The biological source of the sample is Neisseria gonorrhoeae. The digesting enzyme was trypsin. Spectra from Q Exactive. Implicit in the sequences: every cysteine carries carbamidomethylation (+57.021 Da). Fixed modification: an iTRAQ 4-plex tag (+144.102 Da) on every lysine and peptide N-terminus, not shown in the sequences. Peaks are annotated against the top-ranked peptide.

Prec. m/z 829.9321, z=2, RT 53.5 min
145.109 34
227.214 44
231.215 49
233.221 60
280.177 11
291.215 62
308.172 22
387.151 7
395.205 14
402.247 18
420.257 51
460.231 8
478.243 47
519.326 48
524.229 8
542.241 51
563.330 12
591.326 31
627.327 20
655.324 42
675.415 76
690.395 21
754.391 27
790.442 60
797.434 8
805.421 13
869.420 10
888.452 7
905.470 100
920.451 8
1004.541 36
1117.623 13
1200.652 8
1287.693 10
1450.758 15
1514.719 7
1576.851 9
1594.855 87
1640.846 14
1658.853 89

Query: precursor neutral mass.
1657.850 Da, the result of (m/z minus 1.00728) times 2.

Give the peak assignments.
y1 +K at 291.215, y2 +E at 420.257, y3 +V at 519.326, y5 +GV at 675.415, y6 +D at 790.442, y7 +N[Deamidated] at 905.470, y8 +V at 1004.541, y9 +L at 1117.623, b1 +Y at 308.172, b2 +S at 395.205, b3 +M[Oxidation] at 542.241, b4 +L at 655.324, b5 +V at 754.391, b6 +N[Deamidated] at 869.420, y2-H2O at 402.247, y7-NH3 at 888.452, y10-CH4SO at 1200.652, y11-CH4SO at 1287.693, b3-CH4SO at 478.243, b3-H2O at 524.229, b4-CH4SO at 591.326, b5-CH4SO at 690.395, b6-CH4SO at 805.421, b7-CH4SO at 920.451, a1 at 280.177, a4 at 627.327, precursor at 1658.853, int(VN[Deamidated]DG) at 387.151, cleaved tag at 145.109

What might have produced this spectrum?
YSM[Oxidation]LVN[Deamidated]DGVVEK (prob. 99%)

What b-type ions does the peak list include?
b1, b2, b3, b4, b5 and b6.

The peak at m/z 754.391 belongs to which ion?
m/z 754.391 is labelled b5, which refers to the first 5 residues (YSMLV), charge 1+.